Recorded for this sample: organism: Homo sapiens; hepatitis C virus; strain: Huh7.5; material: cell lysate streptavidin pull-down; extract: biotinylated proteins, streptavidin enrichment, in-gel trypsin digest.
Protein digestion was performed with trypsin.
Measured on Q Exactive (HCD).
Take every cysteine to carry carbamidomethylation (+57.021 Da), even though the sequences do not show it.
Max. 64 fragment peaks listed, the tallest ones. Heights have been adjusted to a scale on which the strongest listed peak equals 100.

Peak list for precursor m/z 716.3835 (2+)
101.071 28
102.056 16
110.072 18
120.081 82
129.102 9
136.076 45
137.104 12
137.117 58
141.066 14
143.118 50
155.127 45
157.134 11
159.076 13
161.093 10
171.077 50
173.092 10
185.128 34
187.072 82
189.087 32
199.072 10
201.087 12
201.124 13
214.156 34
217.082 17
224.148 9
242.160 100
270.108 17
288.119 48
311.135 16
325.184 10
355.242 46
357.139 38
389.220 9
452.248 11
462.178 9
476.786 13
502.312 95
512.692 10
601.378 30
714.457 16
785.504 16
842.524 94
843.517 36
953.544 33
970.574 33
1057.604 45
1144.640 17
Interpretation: ADTSSQGALVFLSK(+8.01) (very strong)
Explained intensity: 79%
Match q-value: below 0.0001
Protein: FMR1-interacting protein NUFIP2 (NUFIP2, Q7Z417)
Location: 604-617
Measured neutral mass: 1430.752 Da
Residues whose order the peaks leave open: A1-D2
Peak annotations: immonium Q = 101.071, immonium F = 120.081, y1-H2O+ = 137.117, y1+ = 155.127, internal AL-CO = 157.134, a2+ = 159.076, internal TS-CO = 161.093, internal TS-H2O = 171.077, internal AL = 185.128, b2+ = 187.072, internal TS = 189.087, internal DT-H2O = 199.072, internal LS = 201.124, internal DT = 217.082, y2-H2O+ = 224.148, y2+ = 242.160, b3-H2O+ = 270.108, b3+ = 288.119, y3+ = 355.242, b4-H2O+ = 357.139, b5+ = 462.178, y9-H2O++ = 476.786, y4+ = 502.312, y5+ = 601.378, y6+ = 714.457, y7+ = 785.504, y8+ = 842.524, y9-NH3+ = 953.544, y9+ = 970.574, y10+ = 1057.604, y11+ = 1144.640